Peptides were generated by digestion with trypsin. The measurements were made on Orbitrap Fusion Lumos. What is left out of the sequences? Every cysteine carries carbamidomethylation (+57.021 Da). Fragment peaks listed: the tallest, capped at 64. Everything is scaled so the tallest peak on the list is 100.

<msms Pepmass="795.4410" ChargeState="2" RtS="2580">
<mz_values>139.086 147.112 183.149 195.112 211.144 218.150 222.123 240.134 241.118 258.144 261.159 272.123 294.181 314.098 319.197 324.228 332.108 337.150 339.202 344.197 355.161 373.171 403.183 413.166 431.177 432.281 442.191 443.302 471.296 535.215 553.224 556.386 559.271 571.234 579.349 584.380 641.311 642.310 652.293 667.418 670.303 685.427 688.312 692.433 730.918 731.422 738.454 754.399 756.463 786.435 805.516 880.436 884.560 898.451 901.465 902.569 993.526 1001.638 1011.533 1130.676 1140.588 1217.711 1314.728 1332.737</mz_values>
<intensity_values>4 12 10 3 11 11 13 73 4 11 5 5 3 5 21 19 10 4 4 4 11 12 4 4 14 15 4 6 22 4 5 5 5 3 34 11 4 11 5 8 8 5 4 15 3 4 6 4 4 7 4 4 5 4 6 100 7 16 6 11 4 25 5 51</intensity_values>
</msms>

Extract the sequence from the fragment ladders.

Since the precursor at m/z 795.4410 has charge 2+, its neutral mass is 1588.867 Da.

The y series goes from the C-terminus, and its starting value is water plus a proton (19.018):
y1 147.112: +128.094 = K
y2 218.150: +71.038 = A
y3 319.197: +101.047 = T
y4 432.281: +113.084 = L/I
y5 579.349: +147.068 = F
y6 692.433: +113.084 = L/I
y7 805.516: +113.083 = L/I
y8 902.569: +97.053 = P
y9 1001.638: +99.069 = V
y10 1130.676: +129.038 = E
y11 1217.711: +87.035 = S
y12 1332.737: +115.026 = maybe D
Subtract the last y ion from the whole peptide (MH+): 257.14 = maybe E + K, or R + T; order not shown

b series | from N-terminus | start H+ (1.007):
b2 258.144: +257.137 = maybe E + K, or R + T; order not shown
b3 373.171: +115.027 = maybe D
b? 688.312: +315.141 = maybe E + W; order not shown
b? 898.451: +210.139 = maybe L/I + P; order not shown
b? 1011.533: +113.082 = L/I

Together the steps give <gap 257.137><gap 115.027>SEVPLLFLTAK, with each open stretch written as its mass. Mass does not tell L from I, so L stands for either.

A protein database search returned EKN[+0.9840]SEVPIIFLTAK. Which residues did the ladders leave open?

- EK: calculated 257.138, observed 257.137
- N[+0.9840]: calculated 115.027, observed 115.027
Peptide mass: 1588.871 Da (calculated).

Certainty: firm, 99%
What each peak is: 147.112 y_1, 183.149 internal PI-CO, 211.144 internal PI, 218.150 y_2, 240.134 b_2-H2O, 241.118 b_2-NH3, 258.144 b_2, 261.159 internal IF, 314.098 internal N[+0.9840]SE-H2O, 319.197 y_3, 324.228 internal PII, 332.108 internal N[+0.9840]SE, 355.161 b_3-H2O, 373.171 b_3, 431.177 internal N[+0.9840]SEV, 432.281 y_4, 442.191 b_4-H2O, 471.296 internal PIIF, 571.234 b_5-H2O, 579.349 y_5, 584.380 internal PIIFL, 670.303 b_6-H2O, 685.427 internal PIIFLT, 688.312 b_6, 692.433 y_6, 730.918 y_13++, 731.422 y_13++ iso1, 786.435 parent-H2O++, 805.516 y_7, 880.436 b_8-H2O, 884.560 y_8-H2O, 898.451 b_8, 902.569 y_8, 993.526 b_9-H2O, 1001.638 y_9, 1011.533 b_9, 1130.676 y_10, 1140.588 b_10-H2O, 1217.711 y_11, 1314.728 y_12-H2O, 1332.737 y_12